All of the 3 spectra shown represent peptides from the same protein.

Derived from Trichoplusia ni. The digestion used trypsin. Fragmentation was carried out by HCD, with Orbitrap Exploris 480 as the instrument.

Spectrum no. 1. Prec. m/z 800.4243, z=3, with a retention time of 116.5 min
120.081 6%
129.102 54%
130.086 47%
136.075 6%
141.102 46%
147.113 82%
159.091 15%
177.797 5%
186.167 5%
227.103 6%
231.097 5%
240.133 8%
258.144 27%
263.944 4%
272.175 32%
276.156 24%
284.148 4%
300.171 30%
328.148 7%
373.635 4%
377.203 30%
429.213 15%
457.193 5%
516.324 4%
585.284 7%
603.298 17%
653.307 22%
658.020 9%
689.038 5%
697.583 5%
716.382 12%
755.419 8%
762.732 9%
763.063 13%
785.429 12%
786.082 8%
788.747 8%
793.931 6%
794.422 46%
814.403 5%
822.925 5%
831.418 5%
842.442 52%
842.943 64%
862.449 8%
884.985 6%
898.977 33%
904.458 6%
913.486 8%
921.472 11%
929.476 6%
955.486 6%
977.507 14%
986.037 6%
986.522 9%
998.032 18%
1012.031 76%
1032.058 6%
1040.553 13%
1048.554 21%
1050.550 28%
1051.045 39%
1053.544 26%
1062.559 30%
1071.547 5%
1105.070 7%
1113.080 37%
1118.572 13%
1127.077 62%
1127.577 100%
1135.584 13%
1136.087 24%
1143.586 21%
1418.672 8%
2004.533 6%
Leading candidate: LWEIGRIIGGMWRDLPETEK [99%]
Fragment annotation:
- 147.113: y1
- 276.156: y2
- 377.203: y3
- 603.298: y5
- 716.382: y6
- 1418.672: y12
- 822.925: y14^2
- 929.476: y16^2
- 1050.550: y18^2
- 1143.586: y19^2
- 762.732: y19^3
- 300.171: b2
- 429.213: b3
- 755.419: b6
- 842.442: b14^2
- 898.977: b15^2
- 1012.031: b17^2
- 1062.559: b18^2
- 1127.077: b19^2
- 129.102: y1-H2O
- 130.086: y1-NH3
- 258.144: y2-H2O
- 585.284: y5-H2O
- 814.403: y14-NH3^2
- 977.507: y17-NH3^2
- 1053.544: b18-H2O^2
- 1118.572: b19-NH3^2
- 272.175: a2
- 794.422: precursor-H2O^3
- 227.103: internal PE
- 231.097: internal ET
- 328.148: internal PET
- 457.193: internal PETE
- 159.091: immonium W
- 763.063: y19^3 M+1
- 842.943: b14^2 M+1
- 1051.045: y18^2 M+1
- 1127.577: b19^2 M+1

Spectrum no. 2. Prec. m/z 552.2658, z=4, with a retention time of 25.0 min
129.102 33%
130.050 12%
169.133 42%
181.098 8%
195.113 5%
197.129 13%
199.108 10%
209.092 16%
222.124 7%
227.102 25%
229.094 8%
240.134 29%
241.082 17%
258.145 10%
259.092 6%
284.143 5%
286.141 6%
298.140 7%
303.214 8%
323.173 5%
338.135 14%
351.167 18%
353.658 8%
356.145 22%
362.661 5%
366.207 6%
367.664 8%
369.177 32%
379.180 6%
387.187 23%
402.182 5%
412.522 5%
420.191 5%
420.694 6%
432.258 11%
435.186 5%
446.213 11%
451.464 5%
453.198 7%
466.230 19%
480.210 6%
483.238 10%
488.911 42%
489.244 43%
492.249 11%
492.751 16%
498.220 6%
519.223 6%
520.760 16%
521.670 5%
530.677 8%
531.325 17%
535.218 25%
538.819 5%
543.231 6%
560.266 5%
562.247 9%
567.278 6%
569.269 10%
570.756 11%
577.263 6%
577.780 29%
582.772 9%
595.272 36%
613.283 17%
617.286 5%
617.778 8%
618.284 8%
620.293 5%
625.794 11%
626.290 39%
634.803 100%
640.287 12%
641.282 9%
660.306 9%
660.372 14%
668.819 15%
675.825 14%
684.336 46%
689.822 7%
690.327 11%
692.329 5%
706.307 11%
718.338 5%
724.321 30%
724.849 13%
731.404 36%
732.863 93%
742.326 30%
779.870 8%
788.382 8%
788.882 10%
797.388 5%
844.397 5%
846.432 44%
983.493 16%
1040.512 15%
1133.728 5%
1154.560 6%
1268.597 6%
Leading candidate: EKEPEEPVNNGHDAEVERK [99%]
Fragment annotation:
- 303.214: y2
- 432.258: y3
- 531.325: y4
- 660.372: y5
- 731.404: y6
- 366.207: y6^2
- 846.432: y7
- 983.493: y8
- 492.249: y8^2
- 1040.512: y9
- 520.760: y9^2
- 1154.560: y10
- 577.780: y10^2
- 1268.597: y11
- 634.803: y11^2
- 684.336: y12^2
- 732.863: y13^2
- 488.911: y13^3
- 797.388: y14^2
- 258.145: b2
- 387.187: b3
- 613.283: b5
- 742.326: b6
- 420.191: b7^2
- 129.102: y1-H2O
- 569.269: y10-NH3^2
- 625.794: y11-H2O^2
- 626.290: y11-NH3^2
- 675.825: y12-NH3^2
- 788.382: y14-H2O^2
- 240.134: b2-H2O
- 369.177: b3-H2O
- 466.230: b4-H2O
- 595.272: b5-H2O
- 298.140: b5-H2O^2
- 724.321: b6-H2O
- 362.661: b6-H2O^2
- 169.133: internal PV-CO
- 197.129: internal PV
- 199.108: internal EP-CO
- 209.092: internal EP-H2O
- 227.102: internal EP
- 229.094: internal NN
- 241.082: internal EE-H2O
- 259.092: internal EE
- 338.135: internal EPE-H2O
- 356.145: internal EPE
- 453.198: internal PEEP
- 489.244: y13^3 M+1
- 788.882: y14-H2O^2 M+1

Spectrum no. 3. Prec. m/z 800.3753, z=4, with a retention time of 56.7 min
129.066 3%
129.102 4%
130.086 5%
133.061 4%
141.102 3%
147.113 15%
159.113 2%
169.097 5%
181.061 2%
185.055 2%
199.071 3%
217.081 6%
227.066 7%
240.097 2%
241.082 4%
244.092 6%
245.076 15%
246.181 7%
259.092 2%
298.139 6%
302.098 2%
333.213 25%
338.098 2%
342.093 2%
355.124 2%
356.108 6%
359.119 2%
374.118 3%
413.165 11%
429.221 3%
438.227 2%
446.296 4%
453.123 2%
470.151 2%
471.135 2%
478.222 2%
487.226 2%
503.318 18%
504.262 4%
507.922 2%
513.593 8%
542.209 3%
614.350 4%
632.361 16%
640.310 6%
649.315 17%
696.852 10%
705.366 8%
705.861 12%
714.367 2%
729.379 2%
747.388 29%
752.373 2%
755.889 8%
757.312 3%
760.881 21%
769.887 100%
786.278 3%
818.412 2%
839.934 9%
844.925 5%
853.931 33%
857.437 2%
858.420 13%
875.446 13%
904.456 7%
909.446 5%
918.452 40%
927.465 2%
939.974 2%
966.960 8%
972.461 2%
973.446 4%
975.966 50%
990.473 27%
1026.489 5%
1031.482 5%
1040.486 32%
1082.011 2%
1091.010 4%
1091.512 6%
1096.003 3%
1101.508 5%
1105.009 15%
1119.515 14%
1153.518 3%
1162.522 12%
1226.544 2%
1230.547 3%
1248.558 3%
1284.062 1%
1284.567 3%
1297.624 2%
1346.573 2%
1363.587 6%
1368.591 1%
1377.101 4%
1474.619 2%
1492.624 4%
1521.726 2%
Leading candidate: EQQQQDRRIDIQPAEDEEDQDEGLSVK [99%]
Fragment annotation:
- 147.113: y1
- 246.181: y2
- 333.213: y3
- 446.296: y4
- 503.318: y5
- 632.361: y6
- 747.388: y7
- 875.446: y8
- 438.227: y8^2
- 990.473: y9
- 1119.515: y10
- 1248.558: y11
- 1363.587: y12
- 1492.624: y13
- 757.312: b6
- 1297.624: b10
- 649.315: b10^2
- 705.861: b11^2
- 769.887: b12^2
- 513.593: b12^3
- 818.412: b13^2
- 853.931: b14^2
- 918.452: b15^2
- 975.966: b16^2
- 1040.486: b17^2
- 1105.009: b18^2
- 1162.522: b19^2
- 1226.544: b20^2
- 1284.062: b21^2
- 1377.101: b23^2
- 129.102: y1-H2O
- 130.086: y1-NH3
- 614.350: y6-H2O
- 729.379: y7-H2O
- 857.437: y8-H2O
- 858.420: y8-NH3
- 429.221: y8-H2O^2
- 972.461: y9-H2O
- 973.446: y9-NH3
- 487.226: y9-NH3^2
- 1101.508: y10-H2O
- 1230.547: y11-H2O
- 1474.619: y13-H2O
- 240.097: b2-H2O
- 241.082: b2-NH3
- 640.310: b10-H2O^2
- 696.852: b11-H2O^2
- 1521.726: b12-NH3
- 760.881: b12-H2O^2
- 844.925: b14-H2O^2
- 909.446: b15-H2O^2
- 966.960: b16-H2O^2
- 1031.482: b17-H2O^2
- 1096.003: b18-H2O^2
- 1153.518: b19-H2O^2
- 1368.591: b23-NH3^2
- 141.102: internal PA-CO
- 169.097: internal PA
- 217.081: internal ED-CO
- 227.066: internal ED-H2O
- 244.092: internal QD
- 245.076: internal ED
- 259.092: internal EE
- 298.139: internal PAE
- 302.098: internal DEG
- 356.108: internal EDE-H2O
- 359.119: internal DQD
- 374.118: internal EDE
- 413.165: internal PAED
- 542.209: internal PAEDE
- 1284.567: b21^2 M+1

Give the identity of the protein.
SWI/SNF-related matrix-associated actin-dependent regulator of chromatin subfamily E member 1-like isoform X1 (LOC113500358, A0A7E5W8B8).

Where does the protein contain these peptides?
LWEIGRIIGGMWRDLPETEK (169-188), EQQQQDRRIDIQPAEDEEDQDEGLSVK (244-270), EKEPEEPVNNGHDAEVERK (444-462).

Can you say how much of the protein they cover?
Residues covered: 66; residues in the protein: 590; coverage: 11%.